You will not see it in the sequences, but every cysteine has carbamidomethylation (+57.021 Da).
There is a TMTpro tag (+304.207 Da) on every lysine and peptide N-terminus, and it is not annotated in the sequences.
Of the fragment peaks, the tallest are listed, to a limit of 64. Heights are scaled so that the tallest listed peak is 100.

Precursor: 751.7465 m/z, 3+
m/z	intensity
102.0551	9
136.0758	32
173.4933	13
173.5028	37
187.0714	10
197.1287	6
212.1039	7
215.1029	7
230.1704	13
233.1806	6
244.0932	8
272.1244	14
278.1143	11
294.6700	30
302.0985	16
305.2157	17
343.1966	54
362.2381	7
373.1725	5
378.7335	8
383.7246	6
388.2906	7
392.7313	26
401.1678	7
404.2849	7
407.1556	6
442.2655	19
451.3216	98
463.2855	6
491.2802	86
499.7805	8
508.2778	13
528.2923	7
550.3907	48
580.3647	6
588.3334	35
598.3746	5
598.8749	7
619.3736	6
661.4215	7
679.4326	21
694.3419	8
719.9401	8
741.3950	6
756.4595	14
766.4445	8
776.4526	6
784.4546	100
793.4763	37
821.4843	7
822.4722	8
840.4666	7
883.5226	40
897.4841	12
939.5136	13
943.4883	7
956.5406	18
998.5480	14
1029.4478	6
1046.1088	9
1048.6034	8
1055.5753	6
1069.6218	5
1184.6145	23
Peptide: GQ[+0.9840]PPVVDGELYNEVK
Chance of being right: 99%
Lower-ranked matches: n/a
Modifications: deamidation on Q2; Elemental formula: C89[13C]14H163N19[15N]4O32; Monoisotopic mass: 2252.2186 Da; Mass error: -0.4 ppm; Matched intensity: 67%; Source protein: Nuclear migration protein nudC (Nudc, O35685); Order not fixed by the main ion series: P4-V5
Fragment annotation: 102.0551 (imm(E)); 136.0758 (imm(Y)); 187.0714 (internal-GE); 197.1287 (internal-PV); 215.1029 (internal-VD); 244.0932 (internal-NE); 272.1244 (internal-VDG); 278.1143 (internal-YN); 302.0985 (internal-DGE); 305.2157 (whole tag); 362.2381 (b1); 401.1678 (internal-VDGE); 407.1556 (internal-YNE); 451.3216 (y1); 463.2855 (a2); 491.2802 (b2); 508.2778 (internal-PPVVD); 550.3907 (y2); 588.3334 (b3); 661.4215 (y3-H2O); 679.4326 (y3); 756.4595 (a5); 766.4445 (b5-H2O); 776.4526 (y4-NH3); 784.4546 (b5); 793.4763 (y4); 883.5226 (b6); 939.5136 (y5-NH3); 956.5406 (y5); 998.5480 (b7); 1055.5753 (b8); 1069.6218 (y6); 1184.6145 (b9)

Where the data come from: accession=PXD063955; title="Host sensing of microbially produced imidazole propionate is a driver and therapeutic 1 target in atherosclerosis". organism=Mus musculus. Enzyme: trypsin. Instrument: Orbitrap Fusion (fragmentation by HCD).